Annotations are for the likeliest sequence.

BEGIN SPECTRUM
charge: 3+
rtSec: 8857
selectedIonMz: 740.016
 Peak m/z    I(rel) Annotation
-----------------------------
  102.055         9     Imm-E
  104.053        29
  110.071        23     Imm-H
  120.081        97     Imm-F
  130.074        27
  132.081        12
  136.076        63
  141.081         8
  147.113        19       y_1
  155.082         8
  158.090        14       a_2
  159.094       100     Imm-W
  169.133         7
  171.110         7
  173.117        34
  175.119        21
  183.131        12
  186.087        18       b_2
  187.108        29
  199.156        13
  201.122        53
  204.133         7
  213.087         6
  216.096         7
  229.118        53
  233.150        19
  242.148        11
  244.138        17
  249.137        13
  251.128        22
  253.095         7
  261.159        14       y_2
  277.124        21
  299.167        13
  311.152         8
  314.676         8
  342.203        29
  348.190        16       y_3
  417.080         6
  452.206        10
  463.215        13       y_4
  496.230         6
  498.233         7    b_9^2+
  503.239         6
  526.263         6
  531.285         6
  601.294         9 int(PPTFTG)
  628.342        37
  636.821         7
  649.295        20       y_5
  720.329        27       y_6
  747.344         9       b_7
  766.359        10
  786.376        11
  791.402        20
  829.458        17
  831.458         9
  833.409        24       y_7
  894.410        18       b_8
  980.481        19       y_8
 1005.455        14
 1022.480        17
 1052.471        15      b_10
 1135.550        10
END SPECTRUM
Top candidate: QGHEPPTFTGWFLAWDSNK - almost certain, 99%
Modifications: none
Elemental formula: C104H140N26O29
Explained intensity: 38%
Bonds covered: 13 of 18
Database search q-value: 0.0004
From protein: Scinderin (SCIN, Q5ZIV9)
Observed mass: 2217.026 Da

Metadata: organism=Gallus gallus. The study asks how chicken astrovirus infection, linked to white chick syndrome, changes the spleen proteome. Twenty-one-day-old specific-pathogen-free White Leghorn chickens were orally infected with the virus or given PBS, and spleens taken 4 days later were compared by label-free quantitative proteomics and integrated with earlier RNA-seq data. The sample: strain: specific-pathogen-free White Leghorn; material: spleen; time: 4 days post-infection. Enzyme used for proteolysis: trypsin. Spectra were acquired on Q Exactive.